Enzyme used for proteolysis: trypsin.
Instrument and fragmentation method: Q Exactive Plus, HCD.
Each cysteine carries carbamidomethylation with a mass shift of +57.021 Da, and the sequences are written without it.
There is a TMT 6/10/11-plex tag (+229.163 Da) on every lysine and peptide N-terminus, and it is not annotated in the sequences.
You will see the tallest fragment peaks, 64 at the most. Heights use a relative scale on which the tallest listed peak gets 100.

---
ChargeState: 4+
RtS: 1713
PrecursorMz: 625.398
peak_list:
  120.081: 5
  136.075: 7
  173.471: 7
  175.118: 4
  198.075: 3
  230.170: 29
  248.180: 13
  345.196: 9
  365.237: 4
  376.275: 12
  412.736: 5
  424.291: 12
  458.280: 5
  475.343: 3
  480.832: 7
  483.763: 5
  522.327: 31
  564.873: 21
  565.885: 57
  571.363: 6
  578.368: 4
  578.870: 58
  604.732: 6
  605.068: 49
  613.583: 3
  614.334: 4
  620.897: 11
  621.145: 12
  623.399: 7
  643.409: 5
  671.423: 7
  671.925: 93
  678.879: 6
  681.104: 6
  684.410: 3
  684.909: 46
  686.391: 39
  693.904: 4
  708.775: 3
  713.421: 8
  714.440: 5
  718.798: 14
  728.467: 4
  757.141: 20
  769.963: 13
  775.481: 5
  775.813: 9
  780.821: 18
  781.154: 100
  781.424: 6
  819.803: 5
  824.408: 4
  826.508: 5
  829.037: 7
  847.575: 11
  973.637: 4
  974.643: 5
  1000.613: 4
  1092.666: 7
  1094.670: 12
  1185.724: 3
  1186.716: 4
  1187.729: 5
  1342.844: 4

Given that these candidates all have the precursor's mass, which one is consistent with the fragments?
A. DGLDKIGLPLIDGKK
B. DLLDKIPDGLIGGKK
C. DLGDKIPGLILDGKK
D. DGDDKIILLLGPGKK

B = DLLDKIPDGLIGGKK.

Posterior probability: 0.99
Explained peaks:
671.925  y(9)++
578.870  b(6)++
565.885  y(7)++
605.068  y(11)+++
684.909  b(8)++
686.391  b(4)
522.327  b(5)++
230.170  tag ion
718.798  y(14)+++
769.963  b(10)++
621.145  precursor-NH3++++
376.275  y(1)
424.291  y(4)++
847.575  y(4)
620.897  precursor-H2O++++
345.196  b(1)
713.421  b(9)++
623.399  y(8)++
480.832  y(5)++
681.104  y(13)+++
571.363  b(3)
643.409  y(12)+++
458.280  b(2)
826.508  b(11)++
728.467  y(10)++
1342.844  y(9)